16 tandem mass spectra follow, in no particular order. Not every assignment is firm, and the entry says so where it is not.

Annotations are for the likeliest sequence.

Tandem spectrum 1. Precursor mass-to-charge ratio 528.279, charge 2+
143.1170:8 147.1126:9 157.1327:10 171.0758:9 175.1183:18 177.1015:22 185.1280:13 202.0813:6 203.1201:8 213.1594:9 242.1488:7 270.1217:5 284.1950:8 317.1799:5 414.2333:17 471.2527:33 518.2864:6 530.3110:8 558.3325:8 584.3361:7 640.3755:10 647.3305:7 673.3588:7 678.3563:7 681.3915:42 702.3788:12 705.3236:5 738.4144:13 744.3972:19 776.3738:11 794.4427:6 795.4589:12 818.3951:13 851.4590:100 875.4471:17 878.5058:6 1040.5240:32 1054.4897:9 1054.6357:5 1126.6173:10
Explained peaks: 851.46 (y9), 681.39 (y7), 471.25 (y5), 177.10 (a2), 414.23 (y4), 738.41 (y8), 171.08 (internal P(+15.99)G), 147.11 (y1), 584.34 (y6), 317.18 (y3)
Candidate peptides:
1. GFP(+15.99)GPLGPP(+15.99)GK, 0.75
Precursor neutral mass: 1054.543 Da

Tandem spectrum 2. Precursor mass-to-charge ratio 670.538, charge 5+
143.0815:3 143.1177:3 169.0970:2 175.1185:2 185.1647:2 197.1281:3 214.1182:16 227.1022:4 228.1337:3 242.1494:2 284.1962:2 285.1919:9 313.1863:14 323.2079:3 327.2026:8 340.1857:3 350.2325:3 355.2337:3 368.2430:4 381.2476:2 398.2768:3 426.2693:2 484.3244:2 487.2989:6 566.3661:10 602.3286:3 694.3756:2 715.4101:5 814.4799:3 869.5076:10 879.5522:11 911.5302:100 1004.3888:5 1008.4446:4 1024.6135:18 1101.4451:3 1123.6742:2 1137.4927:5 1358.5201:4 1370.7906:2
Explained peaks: nothing assigned
Candidate peptides: unidentified
Precursor neutral mass: 3347.654 Da

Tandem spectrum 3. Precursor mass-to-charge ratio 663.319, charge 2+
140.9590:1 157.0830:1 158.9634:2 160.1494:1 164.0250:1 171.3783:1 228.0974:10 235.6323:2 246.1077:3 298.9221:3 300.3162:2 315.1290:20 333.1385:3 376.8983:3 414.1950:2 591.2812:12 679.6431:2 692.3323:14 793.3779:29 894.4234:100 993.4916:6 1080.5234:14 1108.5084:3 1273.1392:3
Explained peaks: 894.42 (y9), 793.38 (y8), 315.13 (b4-H2O), 692.33 (y7), 1080.52 (y11), 591.28 (y6), 228.10 (b3-H2O), 993.49 (y10), 246.11 (b3), 333.14 (b4), 414.20 (b5-H2O)
Candidate peptides:
1. SSASVTTTSNASGR, 0.90
Modifications: none; Formula: C50H88N18O24; Backbone bonds with an ion: 6 of 13; Precursor neutral mass: 1324.623 Da; Termini: one end was not made by the enzyme

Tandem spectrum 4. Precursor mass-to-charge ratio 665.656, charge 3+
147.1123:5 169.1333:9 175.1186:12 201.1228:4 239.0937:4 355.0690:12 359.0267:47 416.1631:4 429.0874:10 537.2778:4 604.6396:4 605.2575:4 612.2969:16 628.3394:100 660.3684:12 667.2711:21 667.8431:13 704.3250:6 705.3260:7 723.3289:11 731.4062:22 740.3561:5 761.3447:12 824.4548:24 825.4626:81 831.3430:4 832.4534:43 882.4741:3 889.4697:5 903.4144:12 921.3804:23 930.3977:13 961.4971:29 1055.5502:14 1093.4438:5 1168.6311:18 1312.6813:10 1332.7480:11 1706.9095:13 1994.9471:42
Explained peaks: 832.45 (y7), 1994.95 (p), 961.50 (y8), 921.38 (b8), 731.41 (y6), 660.37 (y5), 175.12 (y1), 761.34 (b7), 704.33 (b6), 605.26 (b5)
Candidate peptides:
1. K(+14.02)MEDSVGC(+57.02)LETAEEVKR, 0.60
2. KME(+14.02)DSVGC(+57.02)LETAEEVKR, 0.15
3. KMED(+14.02)SVGC(+57.02)LETAEEVKR, 0.10
The peaks do not settle the modification site.
Precursor neutral mass: 1993.946 Da

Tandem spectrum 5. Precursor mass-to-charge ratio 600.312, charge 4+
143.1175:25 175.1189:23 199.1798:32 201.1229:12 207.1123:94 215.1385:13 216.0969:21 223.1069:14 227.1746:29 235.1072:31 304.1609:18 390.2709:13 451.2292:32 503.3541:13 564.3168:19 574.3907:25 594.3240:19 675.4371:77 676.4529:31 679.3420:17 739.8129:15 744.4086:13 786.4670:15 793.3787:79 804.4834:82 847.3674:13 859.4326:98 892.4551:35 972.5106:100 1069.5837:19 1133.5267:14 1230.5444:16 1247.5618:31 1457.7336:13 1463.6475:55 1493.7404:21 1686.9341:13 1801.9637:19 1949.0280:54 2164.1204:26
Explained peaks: 207.11 (a2), 804.48 (y7), 675.44 (y6), 1463.65 (b13-H2O), 1949.03 (y17), 235.11 (b2), 2164.12 (y19), 574.39 (y5), 143.12 (y1-H2O), 216.10 (internal TN), 1801.96 (y16), 786.47 (y7-H2O), 503.35 (y4), 390.27 (y3), 1686.93 (y15)
Candidate peptides:
1. AYTNFDAERDALNIETAIKTK(+14.02), 0.25
2. AYTNFDAERDALNIETAIK(+14.02)TK, 0.10
The peaks do not settle the modification site.
Precursor neutral mass: 2397.219 Da

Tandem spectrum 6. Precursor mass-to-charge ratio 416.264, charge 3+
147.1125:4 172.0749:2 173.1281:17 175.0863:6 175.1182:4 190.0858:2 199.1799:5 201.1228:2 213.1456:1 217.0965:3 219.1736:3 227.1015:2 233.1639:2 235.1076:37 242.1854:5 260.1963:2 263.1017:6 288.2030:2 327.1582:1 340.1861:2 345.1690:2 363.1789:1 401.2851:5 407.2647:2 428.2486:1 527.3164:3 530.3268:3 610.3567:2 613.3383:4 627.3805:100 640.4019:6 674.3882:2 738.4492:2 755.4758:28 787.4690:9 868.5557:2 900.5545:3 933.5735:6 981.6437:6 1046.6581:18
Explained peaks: nothing assigned
Candidate peptides: no confident match
Precursor neutral mass: 1245.770 Da

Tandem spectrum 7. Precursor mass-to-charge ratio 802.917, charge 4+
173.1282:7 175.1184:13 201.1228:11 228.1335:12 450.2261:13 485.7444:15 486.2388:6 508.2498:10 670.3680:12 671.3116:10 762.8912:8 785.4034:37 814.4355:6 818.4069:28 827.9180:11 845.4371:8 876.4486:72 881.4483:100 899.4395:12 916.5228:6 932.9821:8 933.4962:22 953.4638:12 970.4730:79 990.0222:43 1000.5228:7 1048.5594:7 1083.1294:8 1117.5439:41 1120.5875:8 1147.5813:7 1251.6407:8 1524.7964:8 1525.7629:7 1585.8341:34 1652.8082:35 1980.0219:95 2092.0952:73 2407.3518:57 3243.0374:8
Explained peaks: 881.45 (y7), 970.47 (b9), 2092.10 (y17), 876.45 (y14 2+), 990.02 (y16 2+), 1117.54 (b10), 785.40 (b7), 1652.81 (y13), 818.41 (y13-NH3 2+), 485.74 (b9 2+), 175.12 (y1), 450.23 (b8 2+), 228.13 (internal LN), 899.44 (b8), 953.46 (b9-NH3), 201.12 (a2), 508.25 (y4), 671.31 (y5), 762.89 (y12 2+), 932.98 (y15 2+), 1251.64 (y10)
Candidate peptides:
1. EVK(+14.02)GDLENAFLNLVQC(+57.02)IQNKPLYFADR, 0.50
2. E(+14.02)VKGDLENAFLNLVQC(+57.02)IQNKPLYFADR, 0.15
3. EVKGDLE(+14.02)NAFLNLVQC(+57.02)IQNKPLYFADR, 0.15
4. EVKGD(+14.02)LENAFLNLVQC(+57.02)IQNKPLYFADR, 0.10
The peaks do not settle the modification site.
Precursor neutral mass: 3207.639 Da

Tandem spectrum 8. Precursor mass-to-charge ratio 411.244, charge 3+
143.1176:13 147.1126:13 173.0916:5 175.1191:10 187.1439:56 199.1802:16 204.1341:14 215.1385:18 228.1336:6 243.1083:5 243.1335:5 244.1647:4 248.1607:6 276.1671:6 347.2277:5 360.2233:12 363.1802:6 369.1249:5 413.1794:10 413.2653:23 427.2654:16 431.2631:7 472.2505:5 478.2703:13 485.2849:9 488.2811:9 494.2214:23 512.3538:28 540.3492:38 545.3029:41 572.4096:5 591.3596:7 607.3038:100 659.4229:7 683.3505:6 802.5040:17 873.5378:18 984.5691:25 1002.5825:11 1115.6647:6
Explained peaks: 545.30 (y7), 540.35 (b6), 512.35 (a6), 427.27 (b5), 204.13 (y2), 147.11 (y1), 360.22 (y4), 488.28 (y6), 431.26 (y5), 228.13 (internal AGV), 243.11 (internal GGAG)
Candidate peptides:
1. GGK(+14.02)IGLFGGAGVGK, 0.85
Modifications: methylation on K3; Formula: C56H94N16O15; Backbone bonds with an ion: 8 of 13; Precursor neutral mass: 1230.710 Da

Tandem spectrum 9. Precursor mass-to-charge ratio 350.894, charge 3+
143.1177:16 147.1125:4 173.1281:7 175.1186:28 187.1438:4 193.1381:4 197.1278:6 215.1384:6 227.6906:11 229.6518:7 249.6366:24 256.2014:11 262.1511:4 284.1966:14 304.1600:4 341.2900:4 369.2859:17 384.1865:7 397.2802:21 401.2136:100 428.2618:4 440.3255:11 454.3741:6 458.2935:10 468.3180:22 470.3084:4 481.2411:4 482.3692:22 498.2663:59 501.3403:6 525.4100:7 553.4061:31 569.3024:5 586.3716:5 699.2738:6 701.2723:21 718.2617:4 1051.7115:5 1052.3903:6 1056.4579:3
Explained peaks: 401.21 (y3), 498.27 (y4), 553.41 (b5), 175.12 (y1), 249.64 (y4 2+), 482.37 (b4), 369.29 (b3), 440.33 (internal K(+14.02)IIA), 256.20 (b2), 384.19 (y3-NH3), 525.41 (a5), 454.37 (a4), 569.30 (y5), 304.16 (y2), 341.29 (a3), 481.24 (y4-NH3)
Candidate peptides:
1. IK(+14.02)IIAPPER, 0.85
Modifications: methylation on K2; Formula: C49H87N13O12; Backbone bonds with an ion: 7 of 8; Precursor neutral mass: 1049.660 Da

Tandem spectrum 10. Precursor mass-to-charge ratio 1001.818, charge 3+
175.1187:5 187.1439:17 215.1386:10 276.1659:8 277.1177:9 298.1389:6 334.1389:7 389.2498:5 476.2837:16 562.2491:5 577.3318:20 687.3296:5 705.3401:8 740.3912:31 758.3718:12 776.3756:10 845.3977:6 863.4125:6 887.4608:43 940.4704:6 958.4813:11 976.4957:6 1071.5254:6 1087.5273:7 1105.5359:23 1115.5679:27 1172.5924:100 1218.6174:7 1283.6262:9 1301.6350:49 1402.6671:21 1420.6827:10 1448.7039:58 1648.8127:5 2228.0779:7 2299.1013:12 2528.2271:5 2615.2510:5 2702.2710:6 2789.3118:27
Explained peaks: 1172.59 (y10), 1448.70 (y12), 1301.64 (y11), 887.46 (y7), 740.39 (y6), 1115.57 (y9), 2789.31 (y25), 1105.54 (b11), 577.33 (y5), 187.14 (a2), 476.28 (y4), 758.37 (b8-H2O), 2299.10 (y20), 958.48 (b10-H2O), 215.14 (b2), 776.38 (b8), 277.12 (internal FE), 1283.63 (y11-H2O), 276.17 (y2), 705.34 (b7), 2228.08 (y19), 1218.62 (b12), 334.14 (internal FEG), 1087.53 (b11-H2O), 845.40 (b9-H2O), 863.41 (b9), 2702.27 (y24), 976.50 (b10), 389.25 (y3), 687.33 (b7-H2O), 1648.81 (y14), 2528.23 (y22), 175.12 (y1)
Candidate peptides:
1. TLSSSTQASLEIDSLFEGIDFYTSITR plus a sodium ion in place of a proton (+21.982 Da), site not determined, 0.90
Precursor neutral mass: 3002.432 Da

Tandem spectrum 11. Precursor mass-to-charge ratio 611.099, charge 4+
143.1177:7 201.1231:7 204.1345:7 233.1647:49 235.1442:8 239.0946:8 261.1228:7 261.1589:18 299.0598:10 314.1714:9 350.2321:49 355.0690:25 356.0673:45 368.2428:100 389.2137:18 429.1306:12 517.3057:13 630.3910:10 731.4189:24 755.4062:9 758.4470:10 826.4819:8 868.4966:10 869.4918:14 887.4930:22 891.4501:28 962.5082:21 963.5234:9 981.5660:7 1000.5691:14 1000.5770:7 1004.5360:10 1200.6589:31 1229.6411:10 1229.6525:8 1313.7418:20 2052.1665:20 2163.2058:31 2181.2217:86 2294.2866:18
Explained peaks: 2181.22 (y19), 233.16 (a2), 2163.21 (y19-H2O), 1200.66 (y11), 887.49 (y8), 1313.74 (y12), 2052.17 (y18), 261.16 (b2), 2294.29 (y20), 389.21 (y4), 869.49 (y8-H2O), 517.31 (y5), 630.39 (y6), 758.45 (y7), 314.17 (internal LAE), 1000.58 (y9), 204.13 (y2)
Candidate peptides:
1. FLEQQNK(+14.02)ILLAELEQLKGQGK, 0.65
2. FLE(+14.02)QQNKILLAELEQLKGQGK, 0.15
The peaks do not settle the modification site.
Precursor neutral mass: 2440.367 Da

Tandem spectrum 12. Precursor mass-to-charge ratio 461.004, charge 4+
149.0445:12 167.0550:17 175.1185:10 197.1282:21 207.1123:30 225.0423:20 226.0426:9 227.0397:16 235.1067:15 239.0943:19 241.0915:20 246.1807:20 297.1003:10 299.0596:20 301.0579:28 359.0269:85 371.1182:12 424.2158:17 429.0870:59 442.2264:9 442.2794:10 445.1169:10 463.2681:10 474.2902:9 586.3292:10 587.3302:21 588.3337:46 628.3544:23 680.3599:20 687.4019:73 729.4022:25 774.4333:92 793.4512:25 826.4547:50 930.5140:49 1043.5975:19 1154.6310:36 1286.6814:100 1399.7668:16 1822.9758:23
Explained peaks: 1286.68 (y10), 930.51 (y7), 1154.63 (y9-NH3), 793.45 (y6), 1043.60 (y8), 424.22 (b4-H2O), 1399.77 (y11), 175.12 (y1), 586.33 (y9 2+), 442.23 (b4)
Candidate peptides:
1. QLEAIDQLHLEYAK(+14.02)R, 0.70
2. QLEAIDQLHLE(+14.02)YAKR, 0.15
The peaks do not settle the modification site.
Precursor neutral mass: 1839.987 Da

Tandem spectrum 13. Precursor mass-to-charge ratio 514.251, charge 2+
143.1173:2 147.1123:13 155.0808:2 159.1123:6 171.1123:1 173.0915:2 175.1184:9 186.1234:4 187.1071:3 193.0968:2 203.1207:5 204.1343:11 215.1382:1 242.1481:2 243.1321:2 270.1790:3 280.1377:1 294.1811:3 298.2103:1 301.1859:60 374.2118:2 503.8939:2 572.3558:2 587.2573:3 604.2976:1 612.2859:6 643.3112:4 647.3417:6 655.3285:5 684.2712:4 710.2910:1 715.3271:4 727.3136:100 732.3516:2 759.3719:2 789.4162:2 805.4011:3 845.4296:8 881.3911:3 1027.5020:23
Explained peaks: 727.31 (b5), 301.19 (y3), 147.11 (y1), 204.13 (y2), 612.29 (b4), 186.12 (y2-H2O), 187.11 (y2-NH3), 881.39 (b7), 587.26 (internal RWED), 155.08 (internal PG), 710.29 (b5-NH3), 280.14 (b2-NH3)
Candidate peptides:
1. (+26.02)-NRWEDPGK, 0.85
Modifications: an acetaldehyde adduct on the N-terminus; Backbone bonds with an ion: 4 of 7; Precursor neutral mass: 1026.487 Da

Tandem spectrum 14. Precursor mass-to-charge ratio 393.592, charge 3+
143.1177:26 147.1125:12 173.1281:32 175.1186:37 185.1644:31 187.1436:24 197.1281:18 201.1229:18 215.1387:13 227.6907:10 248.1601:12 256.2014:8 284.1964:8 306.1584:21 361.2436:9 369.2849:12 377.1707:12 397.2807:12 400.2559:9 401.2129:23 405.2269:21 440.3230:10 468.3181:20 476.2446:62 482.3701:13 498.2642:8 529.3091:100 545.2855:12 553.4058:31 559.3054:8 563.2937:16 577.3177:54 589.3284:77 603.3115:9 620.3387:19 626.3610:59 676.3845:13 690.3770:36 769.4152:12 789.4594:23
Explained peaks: 529.31 (y4), 626.36 (y5), 553.41 (b5), 482.37 (b4), 369.28 (b3), 147.11 (y1), 440.32 (internal K(+14.02)IIA), 256.20 (b2)
Candidate peptides:
1. IK(+14.02)IIAPPERK, 0.90
Modifications: methylation on K2; Formula: C55H99N15O13; Backbone bonds with an ion: 6 of 9; Precursor neutral mass: 1177.754 Da

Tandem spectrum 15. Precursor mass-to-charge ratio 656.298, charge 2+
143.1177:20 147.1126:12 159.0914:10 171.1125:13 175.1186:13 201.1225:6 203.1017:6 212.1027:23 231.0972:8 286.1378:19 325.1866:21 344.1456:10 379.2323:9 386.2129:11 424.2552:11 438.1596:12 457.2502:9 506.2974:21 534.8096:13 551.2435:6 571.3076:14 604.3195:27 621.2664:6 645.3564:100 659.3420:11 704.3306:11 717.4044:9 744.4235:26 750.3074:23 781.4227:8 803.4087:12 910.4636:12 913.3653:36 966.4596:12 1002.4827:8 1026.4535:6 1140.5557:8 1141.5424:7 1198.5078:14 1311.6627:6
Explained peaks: 913.37 (y6), 750.31 (y5), 143.12 (a2), 286.14 (b3), 1198.51 (y9), 171.11 (b2), 175.12 (y1), 621.27 (y4), 1026.45 (y7)
Candidate peptides:
1. LGDLYEEEM(+57.02)R, 0.45
2. LGDLYEE(+57.02)EMR, 0.15
3. LGDLYEEE(+57.02)MR, 0.15
The peaks do not settle the modification site.
Precursor neutral mass: 1310.581 Da

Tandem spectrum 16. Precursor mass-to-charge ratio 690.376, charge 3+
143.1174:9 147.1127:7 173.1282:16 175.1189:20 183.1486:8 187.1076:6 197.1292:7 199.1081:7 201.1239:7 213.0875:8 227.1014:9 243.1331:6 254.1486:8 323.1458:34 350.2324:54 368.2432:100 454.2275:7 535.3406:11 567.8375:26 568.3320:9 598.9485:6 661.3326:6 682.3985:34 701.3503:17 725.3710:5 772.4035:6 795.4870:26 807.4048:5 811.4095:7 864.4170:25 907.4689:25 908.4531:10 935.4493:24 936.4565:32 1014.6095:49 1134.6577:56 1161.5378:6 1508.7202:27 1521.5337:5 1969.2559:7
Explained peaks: 1134.66 (y9), 682.40 (y5), 567.84 (y9 2+), 795.49 (y6), 864.42 (b6), 935.45 (b7), 175.12 (y1), 701.35 (b5), 535.34 (y4), 187.11 (b3-H2O 2+), 1161.54 (b9)
Candidate peptides:
1. RHPYFYAPELLFFAK(+14.02)R, 0.85
Modifications: methylation on K15; Formula: C103H145N25O21; Backbone bonds with an ion: 8 of 15; Precursor neutral mass: 2068.106 Da

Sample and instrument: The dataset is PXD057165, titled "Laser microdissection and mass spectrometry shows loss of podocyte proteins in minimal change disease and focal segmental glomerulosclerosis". Sample origin: Homo sapiens. Cleaved with trypsin. Spectrometer: Q Exactive.